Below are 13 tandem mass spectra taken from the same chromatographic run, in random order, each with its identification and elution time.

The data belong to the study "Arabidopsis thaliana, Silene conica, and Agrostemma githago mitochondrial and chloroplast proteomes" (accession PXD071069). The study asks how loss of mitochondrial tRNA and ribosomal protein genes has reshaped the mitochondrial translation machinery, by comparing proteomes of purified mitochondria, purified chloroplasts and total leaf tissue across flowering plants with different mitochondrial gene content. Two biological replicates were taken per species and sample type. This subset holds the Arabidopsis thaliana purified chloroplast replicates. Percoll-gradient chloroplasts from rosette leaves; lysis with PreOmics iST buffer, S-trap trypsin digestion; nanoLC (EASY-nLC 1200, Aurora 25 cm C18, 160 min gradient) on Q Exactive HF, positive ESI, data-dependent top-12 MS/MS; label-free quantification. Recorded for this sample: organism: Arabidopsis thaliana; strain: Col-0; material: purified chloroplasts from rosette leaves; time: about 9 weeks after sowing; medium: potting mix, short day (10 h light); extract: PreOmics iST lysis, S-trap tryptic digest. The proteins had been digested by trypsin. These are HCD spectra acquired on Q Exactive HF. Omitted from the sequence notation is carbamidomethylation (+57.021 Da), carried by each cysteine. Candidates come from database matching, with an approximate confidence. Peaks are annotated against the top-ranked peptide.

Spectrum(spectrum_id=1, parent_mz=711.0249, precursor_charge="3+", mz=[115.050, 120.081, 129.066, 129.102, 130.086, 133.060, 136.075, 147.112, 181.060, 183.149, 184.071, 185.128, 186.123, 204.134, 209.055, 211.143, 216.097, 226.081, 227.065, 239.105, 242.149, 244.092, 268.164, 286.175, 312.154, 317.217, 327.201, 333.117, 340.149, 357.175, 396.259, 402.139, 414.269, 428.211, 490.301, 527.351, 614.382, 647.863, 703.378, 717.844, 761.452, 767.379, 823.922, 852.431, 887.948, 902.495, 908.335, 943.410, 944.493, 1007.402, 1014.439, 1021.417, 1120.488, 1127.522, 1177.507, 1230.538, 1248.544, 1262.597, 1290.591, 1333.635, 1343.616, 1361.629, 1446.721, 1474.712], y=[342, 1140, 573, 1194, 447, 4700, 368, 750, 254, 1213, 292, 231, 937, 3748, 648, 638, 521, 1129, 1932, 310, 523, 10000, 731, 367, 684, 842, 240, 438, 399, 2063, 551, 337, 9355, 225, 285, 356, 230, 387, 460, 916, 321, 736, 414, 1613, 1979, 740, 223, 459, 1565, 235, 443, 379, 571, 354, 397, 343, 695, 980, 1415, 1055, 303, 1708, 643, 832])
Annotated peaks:
147.112 y1 +K
204.134 y2 +G
317.217 y3 +L
414.269 y4 +P
527.351 y5 +I
614.382 y6 +S
761.452 y7 +F
717.844 y13 2+
767.379 y14 2+ +V
823.922 y15 2+ +L
852.431 y16 2+ +G
887.948 y17 2+ +A
944.493 y18 2+ +L
244.092 b2 +DQ
357.175 b3 +L
428.211 b4 +A
129.102 y1-H2O
130.086 y1-NH3
186.123 y2-H2O
396.259 y4-H2O
226.081 b2-H2O
227.065 b2-NH3
340.149 b3-NH3
216.097 a2
129.066 internal AG
183.149 internal IP-CO
185.128 internal LA
211.143 internal IP
242.149 internal QL
268.164 internal PLG
327.201 internal GLVG
120.081 immonium F
Interpretation: DQLAGLVGDRDDDFSIPLGK
Probability correct: 99%
tR = 115.4 min

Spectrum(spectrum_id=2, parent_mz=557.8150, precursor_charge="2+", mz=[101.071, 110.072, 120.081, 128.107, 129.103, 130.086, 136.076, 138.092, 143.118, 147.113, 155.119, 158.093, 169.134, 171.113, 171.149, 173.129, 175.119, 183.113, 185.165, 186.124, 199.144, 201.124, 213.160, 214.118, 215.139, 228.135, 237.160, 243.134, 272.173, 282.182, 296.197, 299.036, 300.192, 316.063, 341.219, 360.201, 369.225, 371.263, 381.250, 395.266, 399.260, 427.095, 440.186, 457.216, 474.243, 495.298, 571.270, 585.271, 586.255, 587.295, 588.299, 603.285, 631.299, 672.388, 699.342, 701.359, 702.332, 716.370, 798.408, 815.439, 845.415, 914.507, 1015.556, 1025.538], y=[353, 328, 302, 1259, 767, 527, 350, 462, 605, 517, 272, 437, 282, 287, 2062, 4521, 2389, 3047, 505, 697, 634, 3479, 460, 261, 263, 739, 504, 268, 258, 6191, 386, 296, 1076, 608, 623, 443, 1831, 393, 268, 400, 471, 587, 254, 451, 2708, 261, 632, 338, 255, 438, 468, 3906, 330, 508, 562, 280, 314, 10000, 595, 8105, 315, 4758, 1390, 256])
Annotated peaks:
175.119 y1 +R
360.201 y3 +GQ
474.243 y4 +N
603.285 y5 +E
716.370 y6 +L
815.439 y7 +V
914.507 y8 +V
1015.556 y9 +T
201.124 b2 +VT
300.192 b3 +V
399.260 b4 +V
158.093 y1-NH3
457.216 y4-NH3
585.271 y5-H2O
586.255 y5-NH3
699.342 y6-NH3
798.408 y7-NH3
183.113 b2-H2O
282.182 b3-H2O
381.250 b4-H2O
173.129 a2
371.263 a4
171.149 internal VV-CO
185.165 internal VL-CO
199.144 internal VV
213.160 internal VL
215.139 internal LE-CO
243.134 internal LE
101.071 immonium Q
Interpretation: VTVVLENGQR
Probability correct: 99%
tR = 35.2 min

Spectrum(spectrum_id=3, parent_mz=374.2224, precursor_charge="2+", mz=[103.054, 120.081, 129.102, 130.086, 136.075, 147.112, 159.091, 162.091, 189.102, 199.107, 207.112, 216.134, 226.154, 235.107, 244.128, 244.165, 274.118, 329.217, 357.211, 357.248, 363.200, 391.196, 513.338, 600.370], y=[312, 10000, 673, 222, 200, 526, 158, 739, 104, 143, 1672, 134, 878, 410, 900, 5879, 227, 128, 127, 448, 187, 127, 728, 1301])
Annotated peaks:
147.112 y1 +K
244.165 y2 +P
357.248 y3 +I
513.338 y5 +GV
600.370 y6 +S
235.107 b2 +FS
391.196 b4 +GV
129.102 y1-H2O
130.086 y1-NH3
226.154 y2-H2O
274.118 b3-H2O
207.112 a2
363.200 a4
244.128 internal SGV
357.211 internal SGVI
120.081 immonium F
Interpretation: FSGVIPK
Probability correct: 99%
tR = 42.9 min

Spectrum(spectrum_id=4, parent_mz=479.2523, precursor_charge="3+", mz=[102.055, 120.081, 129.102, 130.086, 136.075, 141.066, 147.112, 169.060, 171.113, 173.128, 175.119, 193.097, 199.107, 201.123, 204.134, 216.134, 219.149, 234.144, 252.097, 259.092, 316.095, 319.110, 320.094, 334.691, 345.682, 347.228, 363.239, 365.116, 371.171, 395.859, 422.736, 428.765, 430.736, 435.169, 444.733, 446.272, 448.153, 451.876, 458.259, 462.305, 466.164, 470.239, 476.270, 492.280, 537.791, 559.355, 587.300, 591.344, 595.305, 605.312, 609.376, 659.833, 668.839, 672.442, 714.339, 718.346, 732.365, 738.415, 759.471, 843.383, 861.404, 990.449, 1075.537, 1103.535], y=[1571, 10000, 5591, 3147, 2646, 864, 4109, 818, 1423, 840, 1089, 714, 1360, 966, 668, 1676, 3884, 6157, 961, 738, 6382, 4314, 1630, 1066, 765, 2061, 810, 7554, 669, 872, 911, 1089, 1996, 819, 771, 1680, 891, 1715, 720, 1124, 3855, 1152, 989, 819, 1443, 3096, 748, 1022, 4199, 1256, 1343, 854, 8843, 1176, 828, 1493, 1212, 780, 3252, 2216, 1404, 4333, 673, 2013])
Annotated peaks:
147.112 y1 +K
234.144 y2 +S
347.228 y3 +L
476.270 y4 +E
605.312 y5 +E
537.791 y9 2+
595.305 y10 2+ +D
668.839 y11 2+ +F
718.346 b6
129.102 y1-H2O
130.086 y1-NH3
216.134 y2-H2O
458.259 y4-H2O
587.300 y5-H2O
659.833 y11-H2O 2+
219.149 a2
102.055 immonium E
120.081 immonium F
Interpretation: VFDREALEELSK
Probability correct: 99%
Probably co-isolated: TPSILALSR/2 at m/z 479.29, with y1 175.119, b2 199.107, y4 446.272, y5 559.355, y6 672.442, y7 759.471
tR = 78.2 min

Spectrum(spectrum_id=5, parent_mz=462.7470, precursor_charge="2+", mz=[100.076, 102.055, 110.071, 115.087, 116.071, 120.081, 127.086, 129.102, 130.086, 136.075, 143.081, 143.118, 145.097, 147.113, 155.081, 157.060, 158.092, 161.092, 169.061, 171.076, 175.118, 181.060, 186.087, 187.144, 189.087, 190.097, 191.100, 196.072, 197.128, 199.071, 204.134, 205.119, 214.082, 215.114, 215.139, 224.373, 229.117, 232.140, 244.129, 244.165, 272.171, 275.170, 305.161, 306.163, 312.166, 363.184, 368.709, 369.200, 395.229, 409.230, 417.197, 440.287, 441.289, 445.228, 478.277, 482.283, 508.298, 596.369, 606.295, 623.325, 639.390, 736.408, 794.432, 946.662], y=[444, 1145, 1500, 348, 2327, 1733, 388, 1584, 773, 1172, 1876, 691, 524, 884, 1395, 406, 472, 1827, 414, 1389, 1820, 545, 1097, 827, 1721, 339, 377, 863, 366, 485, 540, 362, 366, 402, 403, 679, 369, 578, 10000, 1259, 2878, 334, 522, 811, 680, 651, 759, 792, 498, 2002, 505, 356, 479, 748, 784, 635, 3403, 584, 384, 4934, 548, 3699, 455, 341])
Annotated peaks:
175.118 y1 +R
272.171 y2 +P
409.230 y3 +H
508.298 y4 +V
623.325 y5 +D
312.166 y5 2+
736.408 y6 +L
368.709 y6 2+
189.087 b2 +ST
417.197 b4 +LD
158.092 y1-NH3
606.295 y5-NH3
171.076 b2-H2O
161.092 a2
110.071 immonium H
Interpretation: STLDVHPR
Probability correct: 99%
tR = 17.5 min

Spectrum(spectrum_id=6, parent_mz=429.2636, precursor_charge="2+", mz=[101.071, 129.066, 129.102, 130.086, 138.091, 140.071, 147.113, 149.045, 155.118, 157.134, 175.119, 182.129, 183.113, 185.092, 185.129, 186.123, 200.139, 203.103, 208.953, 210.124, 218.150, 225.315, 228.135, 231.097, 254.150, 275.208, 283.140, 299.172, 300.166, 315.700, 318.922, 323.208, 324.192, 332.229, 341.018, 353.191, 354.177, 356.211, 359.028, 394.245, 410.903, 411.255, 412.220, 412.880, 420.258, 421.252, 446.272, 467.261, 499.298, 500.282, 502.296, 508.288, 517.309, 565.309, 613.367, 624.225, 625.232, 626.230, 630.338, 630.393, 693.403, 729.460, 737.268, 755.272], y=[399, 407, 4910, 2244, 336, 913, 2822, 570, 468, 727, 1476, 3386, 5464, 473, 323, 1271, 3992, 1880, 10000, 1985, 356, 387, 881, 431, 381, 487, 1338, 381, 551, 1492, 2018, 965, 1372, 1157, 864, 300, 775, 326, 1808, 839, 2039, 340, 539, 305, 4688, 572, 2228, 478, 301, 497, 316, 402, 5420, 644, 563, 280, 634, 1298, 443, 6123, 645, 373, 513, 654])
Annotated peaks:
147.113 y1 +K
275.208 y2 +K
332.229 y3 +G
446.272 y4 +N
517.309 y5 +A
630.393 y6 +L
315.700 y6 2+
729.460 y7 +V
228.135 b2 +QV
356.211 b7 2+
129.102 y1-H2O
130.086 y1-NH3
500.282 y5-NH3
613.367 y6-NH3
210.124 b2-H2O
323.208 b3-H2O
324.192 b3-NH3
394.245 b4-H2O
508.288 b5-H2O
565.309 b6-H2O
693.403 b7-H2O
101.071 a1
200.139 a2
420.258 precursor-H2O 2+
157.134 internal LA-CO
185.129 internal LA
186.123 internal GK
299.172 internal LAN
300.166 internal NGK
Interpretation: QVLANGKK
Probability correct: 99%
tR = 6.4 min

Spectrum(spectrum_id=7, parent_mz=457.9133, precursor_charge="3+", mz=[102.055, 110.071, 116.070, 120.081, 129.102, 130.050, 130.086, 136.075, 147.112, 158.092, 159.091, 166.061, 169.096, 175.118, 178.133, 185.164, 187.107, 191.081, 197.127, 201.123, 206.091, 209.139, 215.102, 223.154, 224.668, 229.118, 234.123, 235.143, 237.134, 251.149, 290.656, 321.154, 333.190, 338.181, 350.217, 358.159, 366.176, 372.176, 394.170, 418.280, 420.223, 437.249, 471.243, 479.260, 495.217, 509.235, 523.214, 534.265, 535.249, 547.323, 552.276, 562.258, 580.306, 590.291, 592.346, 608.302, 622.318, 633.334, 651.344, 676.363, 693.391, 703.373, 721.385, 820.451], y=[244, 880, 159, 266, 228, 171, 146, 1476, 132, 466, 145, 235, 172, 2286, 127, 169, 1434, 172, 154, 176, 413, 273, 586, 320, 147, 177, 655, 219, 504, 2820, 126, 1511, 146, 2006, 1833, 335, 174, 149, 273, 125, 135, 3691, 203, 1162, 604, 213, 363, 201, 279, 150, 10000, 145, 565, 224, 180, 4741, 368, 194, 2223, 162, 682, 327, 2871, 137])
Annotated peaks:
175.118 y1 +R
338.181 y2 +Y
437.249 y3 +V
552.276 y4 +D
651.344 y5 +V
251.149 b2 +LH
350.217 b3 +V
479.260 b4 +E
608.302 b5 +E
721.385 b6 +L
820.451 b7 +V
158.092 y1-NH3
321.154 y2-NH3
420.223 y3-NH3
534.265 y4-H2O
535.249 y4-NH3
633.334 y5-H2O
590.291 b5-H2O
703.373 b6-H2O
223.154 a2
580.306 a5
693.391 a6
187.107 internal VD-CO
201.123 internal VE-CO
209.139 internal HV-CO
215.102 internal VD
229.118 internal VE
237.134 internal HV
358.159 internal VEE
366.176 internal HVE
372.176 internal EEL
471.243 internal VEEL
495.217 internal HVEE
102.055 immonium E
110.071 immonium H
136.075 immonium Y
Interpretation: LHVEELVDVYR
Probability correct: 99%
tR = 94.6 min

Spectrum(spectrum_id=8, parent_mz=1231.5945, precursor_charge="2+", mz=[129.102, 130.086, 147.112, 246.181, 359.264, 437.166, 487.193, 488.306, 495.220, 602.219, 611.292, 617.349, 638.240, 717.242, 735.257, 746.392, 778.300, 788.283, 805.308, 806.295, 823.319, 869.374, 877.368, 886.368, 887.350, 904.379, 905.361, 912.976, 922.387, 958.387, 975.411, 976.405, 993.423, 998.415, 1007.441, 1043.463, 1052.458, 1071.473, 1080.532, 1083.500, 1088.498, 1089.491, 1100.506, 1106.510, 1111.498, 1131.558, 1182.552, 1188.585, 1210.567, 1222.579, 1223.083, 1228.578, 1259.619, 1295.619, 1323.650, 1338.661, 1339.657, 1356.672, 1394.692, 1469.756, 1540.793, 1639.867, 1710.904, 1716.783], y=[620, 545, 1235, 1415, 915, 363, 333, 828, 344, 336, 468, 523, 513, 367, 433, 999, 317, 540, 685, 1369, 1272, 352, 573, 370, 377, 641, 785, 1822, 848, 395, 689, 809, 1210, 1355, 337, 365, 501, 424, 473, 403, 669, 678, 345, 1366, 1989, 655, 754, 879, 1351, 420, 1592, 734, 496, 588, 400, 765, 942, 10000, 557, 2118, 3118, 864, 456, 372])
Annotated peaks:
147.112 y1 +K
246.181 y2 +V
359.264 y3 +L
488.306 y4 +E
617.349 y5 +E
746.392 y6 +E
1131.558 y10
1188.585 y11 +G
1259.619 y12 +A
1356.672 y13 +P
1469.756 y14 +L
1540.793 y15 +A
1639.867 y16 +V
1710.904 y17 +A
912.976 y18 2+ +N
1080.532 y21 2+ +GYD
638.240 b7
823.319 b9 +NA
922.387 b10 +V
993.423 b11 +A
1106.510 b12 +L
1716.783 b19
1052.458 b22 2+ +EEE
129.102 y1-H2O
130.086 y1-NH3
1338.661 y13-H2O
1339.657 y13-NH3
735.257 b8-NH3
805.308 b9-H2O
806.295 b9-NH3
904.379 b10-H2O
905.361 b10-NH3
975.411 b11-H2O
976.405 b11-NH3
1088.498 b12-H2O
1089.491 b12-NH3
1043.463 b22-H2O 2+
1222.579 precursor-H2O 2+
1223.083 precursor-NH3 2+
437.166 internal TGYD
Interpretation: GGSTGYDNAVALPAGGRGDEEELVK
Probability correct: 99%
tR = 78.6 min

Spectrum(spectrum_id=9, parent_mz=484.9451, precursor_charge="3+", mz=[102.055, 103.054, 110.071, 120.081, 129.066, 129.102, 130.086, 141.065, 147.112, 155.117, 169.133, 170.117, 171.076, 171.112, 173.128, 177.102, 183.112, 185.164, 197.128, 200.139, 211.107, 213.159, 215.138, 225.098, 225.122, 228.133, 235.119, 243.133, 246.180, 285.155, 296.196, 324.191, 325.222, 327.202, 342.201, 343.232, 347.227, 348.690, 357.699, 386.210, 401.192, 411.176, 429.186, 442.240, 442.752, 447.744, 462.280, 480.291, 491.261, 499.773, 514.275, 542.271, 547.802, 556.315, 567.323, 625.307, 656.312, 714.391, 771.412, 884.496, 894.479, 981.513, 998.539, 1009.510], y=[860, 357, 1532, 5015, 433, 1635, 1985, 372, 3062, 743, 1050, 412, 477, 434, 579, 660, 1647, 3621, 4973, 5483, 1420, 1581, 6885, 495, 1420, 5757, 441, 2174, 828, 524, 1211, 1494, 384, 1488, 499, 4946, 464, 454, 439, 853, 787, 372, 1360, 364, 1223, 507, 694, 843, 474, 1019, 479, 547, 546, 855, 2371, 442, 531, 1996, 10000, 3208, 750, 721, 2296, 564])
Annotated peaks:
147.112 y1 +K
246.180 y2 +V
343.232 y3 +P
480.291 y4 +H
567.323 y5 +S
714.391 y6 +F
357.699 y6 2+
771.412 y7 +G
386.210 y7 2+
884.496 y8 +L
442.752 y8 2+
998.539 y9 +N
499.773 y9 2+
556.315 y10 2+ +L
243.133 b2 +EL
342.201 b3 +V
129.102 y1-H2O
130.086 y1-NH3
325.222 y3-H2O
462.280 y4-H2O
348.690 y6-H2O 2+
981.513 y9-NH3
491.261 y9-NH3 2+
547.802 y10-NH3 2+
225.122 b2-H2O
324.191 b3-H2O
102.055 a1
215.138 a2
169.133 internal PV-CO
171.112 internal LG
185.164 internal LV-CO
197.128 internal PV
200.139 internal LN-CO
213.159 internal LV
225.098 internal SH
228.133 internal LN
235.119 internal HP
285.155 internal NLG
327.202 internal VLN
429.186 internal GFSH
110.071 immonium H
120.081 immonium F
Interpretation: ELVLNLGFSHPVK
Probability correct: 99%
tR = 110.8 min

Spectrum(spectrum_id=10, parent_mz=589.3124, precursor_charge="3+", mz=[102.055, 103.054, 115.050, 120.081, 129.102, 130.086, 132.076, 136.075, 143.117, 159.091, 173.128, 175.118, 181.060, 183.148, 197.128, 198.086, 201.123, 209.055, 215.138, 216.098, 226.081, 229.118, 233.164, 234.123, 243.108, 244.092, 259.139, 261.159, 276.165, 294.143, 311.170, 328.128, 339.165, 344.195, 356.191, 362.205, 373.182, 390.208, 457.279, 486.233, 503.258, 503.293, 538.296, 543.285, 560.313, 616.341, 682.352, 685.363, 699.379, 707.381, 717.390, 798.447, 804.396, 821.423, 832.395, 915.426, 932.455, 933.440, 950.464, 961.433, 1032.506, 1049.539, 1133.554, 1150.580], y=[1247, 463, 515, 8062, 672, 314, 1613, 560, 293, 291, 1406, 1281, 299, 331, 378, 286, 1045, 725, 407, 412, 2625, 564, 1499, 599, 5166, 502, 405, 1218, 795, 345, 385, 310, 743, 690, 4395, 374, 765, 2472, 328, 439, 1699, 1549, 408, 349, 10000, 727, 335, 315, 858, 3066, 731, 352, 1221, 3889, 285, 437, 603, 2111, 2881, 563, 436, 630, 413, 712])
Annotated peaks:
175.118 y1 +R
276.165 y2 +T
390.208 y3 +N
503.293 y4 +L
560.313 y5 +G
707.381 y6 +F
821.423 y7 +N
950.464 y8 +E
1049.539 y9 +V
1150.580 y10 +T
243.108 b2 +NQ
356.191 b3 +I
503.258 b4 +F
616.341 b5 +I
717.390 b6 +T
259.139 y2-NH3
373.182 y3-NH3
543.285 y5-NH3
804.396 y7-NH3
932.455 y8-H2O
933.440 y8-NH3
1032.506 y9-NH3
1133.554 y10-NH3
226.081 b2-NH3
339.165 b3-NH3
486.233 b4-NH3
699.379 b6-H2O
798.447 b7-H2O
173.128 internal TV-CO
197.128 internal IT-H2O
198.086 internal NT-H2O
201.123 internal TV
215.138 internal IT
216.098 internal NT
229.118 internal VE
233.164 internal IF-CO
244.092 internal EN
261.159 internal IF
344.195 internal FIT-H2O
362.205 internal FIT
102.055 immonium E
120.081 immonium F
Interpretation: NQIFITVENFGLNTR
Probability correct: 99%
tR = 119.1 min

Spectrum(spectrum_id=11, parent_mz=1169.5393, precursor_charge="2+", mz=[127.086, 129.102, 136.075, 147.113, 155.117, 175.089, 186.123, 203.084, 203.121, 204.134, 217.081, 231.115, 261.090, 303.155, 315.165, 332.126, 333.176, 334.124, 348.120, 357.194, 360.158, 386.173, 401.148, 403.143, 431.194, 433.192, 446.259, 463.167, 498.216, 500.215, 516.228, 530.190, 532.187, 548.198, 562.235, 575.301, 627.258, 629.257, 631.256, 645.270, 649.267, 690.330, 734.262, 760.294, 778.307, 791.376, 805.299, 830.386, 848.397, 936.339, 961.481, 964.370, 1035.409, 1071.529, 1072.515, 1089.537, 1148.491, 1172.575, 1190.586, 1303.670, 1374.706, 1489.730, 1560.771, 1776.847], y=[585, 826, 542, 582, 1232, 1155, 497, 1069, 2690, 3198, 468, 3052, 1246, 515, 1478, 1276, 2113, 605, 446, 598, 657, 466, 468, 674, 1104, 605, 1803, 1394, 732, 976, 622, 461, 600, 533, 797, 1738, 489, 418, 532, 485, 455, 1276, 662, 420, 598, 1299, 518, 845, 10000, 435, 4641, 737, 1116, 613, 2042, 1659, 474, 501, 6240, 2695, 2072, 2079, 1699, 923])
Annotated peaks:
147.113 y1 +K
204.134 y2 +G
333.176 y3 +E
446.259 y4 +L
575.301 y5 +E
690.330 y6 +D
791.376 y7 +T
848.397 y8 +G
961.481 y9 +I
1089.537 y10 +Q
1190.586 y11 +T
1303.670 y12 +L
1374.706 y13 +A
1489.730 y14 +D
1560.771 y15 +A
1776.847 y17 +SE
231.115 b2 +VM
433.192 b4 +AM
562.235 b5 +E
649.267 b6 +S
778.307 b7 +E
964.370 b9 +AD
1035.409 b10 +A
1148.491 b11 +L
129.102 y1-H2O
186.123 y2-H2O
315.165 y3-H2O
830.386 y8-H2O
1071.529 y10-H2O
1072.515 y10-NH3
1172.575 y11-H2O
631.256 b6-H2O
760.294 b7-H2O
203.121 a2
175.089 internal MA-CO
203.084 internal MA
217.081 internal ES
261.090 internal ME
332.126 internal AME
334.124 internal MAM
348.120 internal MES
403.143 internal SEAD
463.167 internal MAME
Interpretation: VMAMESEADALTQIGTDELEGK
Probability correct: 99%
tR = 119.7 min

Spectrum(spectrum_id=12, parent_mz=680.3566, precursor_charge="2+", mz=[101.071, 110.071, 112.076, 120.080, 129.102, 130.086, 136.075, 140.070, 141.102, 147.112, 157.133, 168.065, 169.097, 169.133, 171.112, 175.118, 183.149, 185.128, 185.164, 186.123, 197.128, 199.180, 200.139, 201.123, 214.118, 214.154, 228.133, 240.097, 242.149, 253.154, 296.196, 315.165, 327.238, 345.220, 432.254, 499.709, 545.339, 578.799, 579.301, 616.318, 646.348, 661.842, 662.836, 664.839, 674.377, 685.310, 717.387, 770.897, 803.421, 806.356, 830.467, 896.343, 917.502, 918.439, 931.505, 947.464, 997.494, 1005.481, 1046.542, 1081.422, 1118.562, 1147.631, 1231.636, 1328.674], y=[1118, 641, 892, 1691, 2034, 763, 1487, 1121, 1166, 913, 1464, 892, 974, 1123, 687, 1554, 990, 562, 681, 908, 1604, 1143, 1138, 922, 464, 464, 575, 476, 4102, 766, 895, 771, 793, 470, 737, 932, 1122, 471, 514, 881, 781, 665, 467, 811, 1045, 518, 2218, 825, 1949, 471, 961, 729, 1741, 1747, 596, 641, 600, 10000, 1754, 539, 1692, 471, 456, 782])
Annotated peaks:
175.118 y1 +R
345.220 y3 +GL
432.254 y4 +S
545.339 y5 +I
674.377 y6 +E
803.421 y7 +E
918.439 y8 +D
1005.481 y9 +S
1118.562 y10 +I
1231.636 y11 +L
616.318 y11 2+
242.149 b3 +AGL
101.071 a2
214.154 a3
Interpretation: AGLISDEEISGLR
Probability correct: 99%
tR = 89.5 min

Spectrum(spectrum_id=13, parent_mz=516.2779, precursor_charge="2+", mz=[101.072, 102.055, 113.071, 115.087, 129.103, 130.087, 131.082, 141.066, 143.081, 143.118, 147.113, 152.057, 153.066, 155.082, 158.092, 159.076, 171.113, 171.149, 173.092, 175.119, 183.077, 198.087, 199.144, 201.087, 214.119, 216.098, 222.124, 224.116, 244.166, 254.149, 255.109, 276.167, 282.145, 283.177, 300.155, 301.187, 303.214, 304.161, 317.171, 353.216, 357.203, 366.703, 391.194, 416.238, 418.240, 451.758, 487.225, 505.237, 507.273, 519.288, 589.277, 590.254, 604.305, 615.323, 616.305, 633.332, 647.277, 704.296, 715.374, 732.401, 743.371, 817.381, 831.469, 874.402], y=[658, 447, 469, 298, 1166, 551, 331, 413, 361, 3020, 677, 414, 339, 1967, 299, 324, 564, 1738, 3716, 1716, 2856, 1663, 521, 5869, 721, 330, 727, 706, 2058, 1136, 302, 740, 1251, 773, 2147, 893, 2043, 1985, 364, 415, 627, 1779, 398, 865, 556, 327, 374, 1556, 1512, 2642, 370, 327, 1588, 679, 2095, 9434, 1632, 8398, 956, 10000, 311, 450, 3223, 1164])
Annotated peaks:
147.113 y1 +K
303.214 y2 +R
418.240 y3 +D
519.288 y4 +T
633.332 y5 +N
317.171 y5 2+
732.401 y6 +V
366.703 y6 2+
831.469 y7 +V
416.238 y7 2+
451.758 y8 2+ +A
201.087 b2 +EA
300.155 b3 +V
129.103 y1-H2O
130.087 y1-NH3
615.323 y5-H2O
616.305 y5-NH3
715.374 y6-NH3
183.077 b2-H2O
282.145 b3-H2O
102.055 a1
173.092 a2
507.273 precursor-H2O 2+
143.118 internal AV-CO
171.113 internal AV
171.149 internal VV-CO
199.144 internal VV
214.119 internal VN
487.225 internal NTDR
Interpretation: EAVVNTDRK
Probability correct: 99%
Probably co-isolated: GTGIGGGNDER/2 at m/z 516.74, with b2 159.076, y1 175.119, b3 216.098, y2 304.161, y5 590.254, y6 647.277, y7 704.296, y8 817.381, y9 874.402
tR = 8.6 min